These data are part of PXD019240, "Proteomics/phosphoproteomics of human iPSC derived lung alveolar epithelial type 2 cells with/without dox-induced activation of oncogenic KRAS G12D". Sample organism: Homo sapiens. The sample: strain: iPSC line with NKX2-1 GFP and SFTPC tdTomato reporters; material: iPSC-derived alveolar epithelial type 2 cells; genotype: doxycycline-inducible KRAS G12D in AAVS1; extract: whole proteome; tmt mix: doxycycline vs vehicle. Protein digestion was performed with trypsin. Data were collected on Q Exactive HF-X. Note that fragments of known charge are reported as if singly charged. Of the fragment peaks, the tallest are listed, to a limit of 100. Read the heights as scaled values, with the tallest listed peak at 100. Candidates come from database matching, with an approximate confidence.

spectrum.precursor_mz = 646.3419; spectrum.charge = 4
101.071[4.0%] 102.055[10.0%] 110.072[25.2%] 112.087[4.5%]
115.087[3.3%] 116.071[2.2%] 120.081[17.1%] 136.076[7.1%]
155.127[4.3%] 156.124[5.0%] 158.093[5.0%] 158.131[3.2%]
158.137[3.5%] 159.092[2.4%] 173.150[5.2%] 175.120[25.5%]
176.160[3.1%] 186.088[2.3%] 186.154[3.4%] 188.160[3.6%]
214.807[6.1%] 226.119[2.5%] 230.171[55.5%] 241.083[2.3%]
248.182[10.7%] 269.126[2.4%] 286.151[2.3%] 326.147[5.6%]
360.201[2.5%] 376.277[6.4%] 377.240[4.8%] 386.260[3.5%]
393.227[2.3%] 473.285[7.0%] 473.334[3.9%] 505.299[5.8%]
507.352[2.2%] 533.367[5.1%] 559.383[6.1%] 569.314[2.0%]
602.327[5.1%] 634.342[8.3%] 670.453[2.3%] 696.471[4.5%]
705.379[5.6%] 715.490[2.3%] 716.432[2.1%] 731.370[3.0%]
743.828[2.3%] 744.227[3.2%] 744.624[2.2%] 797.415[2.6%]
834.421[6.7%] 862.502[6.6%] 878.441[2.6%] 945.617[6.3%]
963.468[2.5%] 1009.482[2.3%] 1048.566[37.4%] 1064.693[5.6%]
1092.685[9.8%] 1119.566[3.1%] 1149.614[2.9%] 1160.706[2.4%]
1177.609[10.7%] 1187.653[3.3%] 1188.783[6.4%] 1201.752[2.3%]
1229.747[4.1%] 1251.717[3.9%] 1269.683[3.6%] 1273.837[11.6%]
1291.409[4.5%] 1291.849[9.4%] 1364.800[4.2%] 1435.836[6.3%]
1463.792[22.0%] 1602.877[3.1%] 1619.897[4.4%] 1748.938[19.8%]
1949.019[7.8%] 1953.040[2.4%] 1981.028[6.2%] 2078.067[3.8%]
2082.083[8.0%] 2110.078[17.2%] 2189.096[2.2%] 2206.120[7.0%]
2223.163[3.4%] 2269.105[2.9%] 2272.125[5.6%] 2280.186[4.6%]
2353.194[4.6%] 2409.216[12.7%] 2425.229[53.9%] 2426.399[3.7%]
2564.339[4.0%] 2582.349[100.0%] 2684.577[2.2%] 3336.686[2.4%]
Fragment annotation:
  175.12 y1
  360.20 y3
  473.29 y4
  602.33 y5
  731.37 y6
  878.44 y7
  1009.48 y8
  1463.79 y10
  1619.90 y11
  1748.94 y12
  1949.02 y14
  2078.07 y15
  2206.12 y16
  377.24 b1
  505.30 b2
  634.34 b3
  705.38 b4
  834.42 b5
  963.47 b6
  1119.57 b7
  1981.03 b12
  2110.08 b13
  2223.16 b14
  2280.19 b15
  158.09 y1-NH3
  286.15 y2-NH3
  1602.88 y11-NH3
  2189.10 y16-NH3
  1953.04 a12
  2082.08 a13
  2582.35 p
  101.07 Imm-Q
  102.06 Imm-E
  112.09 Imm-R-NH3
  120.08 Imm-F
  230.17 cleaved tag
Peptide matches:
1. [TMT6plex]-FQEAEERPK[TMT6plex]MFEELGQR (prob. 0.99)
PTMs: a TMT 6/10/11-plex tag on the N-terminus and a TMT 6/10/11-plex tag on K9 | Formula: C108[13C]8H182N28[15N]2O34S | Precursor mass error: +0.8 ppm | Matched intensity: 50% | Species: Homo sapiens | Precursor neutral mass: 2581.338 Da | Order taken from the database: P8-K9